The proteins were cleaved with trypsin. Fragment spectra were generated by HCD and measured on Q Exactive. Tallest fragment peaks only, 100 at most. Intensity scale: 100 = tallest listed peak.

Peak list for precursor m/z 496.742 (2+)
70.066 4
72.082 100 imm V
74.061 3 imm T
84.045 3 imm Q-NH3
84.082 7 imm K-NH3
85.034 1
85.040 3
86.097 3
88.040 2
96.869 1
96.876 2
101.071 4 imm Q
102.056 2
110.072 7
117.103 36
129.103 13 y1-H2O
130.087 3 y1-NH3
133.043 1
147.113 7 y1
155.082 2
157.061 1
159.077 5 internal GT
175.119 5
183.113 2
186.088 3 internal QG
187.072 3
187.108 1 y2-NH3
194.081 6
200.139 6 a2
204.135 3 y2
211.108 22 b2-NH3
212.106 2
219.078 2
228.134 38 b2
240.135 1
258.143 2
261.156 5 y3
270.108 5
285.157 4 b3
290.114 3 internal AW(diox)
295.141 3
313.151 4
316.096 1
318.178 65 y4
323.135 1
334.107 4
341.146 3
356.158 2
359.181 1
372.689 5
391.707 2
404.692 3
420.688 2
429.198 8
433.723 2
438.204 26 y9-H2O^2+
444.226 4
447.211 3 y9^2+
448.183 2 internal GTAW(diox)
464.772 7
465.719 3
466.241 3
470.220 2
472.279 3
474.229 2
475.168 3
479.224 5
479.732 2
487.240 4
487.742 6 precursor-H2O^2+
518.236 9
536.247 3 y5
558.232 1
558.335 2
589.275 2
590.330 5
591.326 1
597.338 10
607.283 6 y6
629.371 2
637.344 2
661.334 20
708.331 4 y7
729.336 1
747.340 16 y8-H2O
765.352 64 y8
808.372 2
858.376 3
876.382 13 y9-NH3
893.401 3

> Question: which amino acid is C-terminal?
Residue: lysine (K).

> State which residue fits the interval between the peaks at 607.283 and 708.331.
Difference 101.048, in line with threonine (T) (residue mass 101.048).

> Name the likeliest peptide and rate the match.
VQGTAW(diox)GGGK, 0.90

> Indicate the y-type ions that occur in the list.
y1, y2, y3, y4, y5, y6, y7, y8 and y9.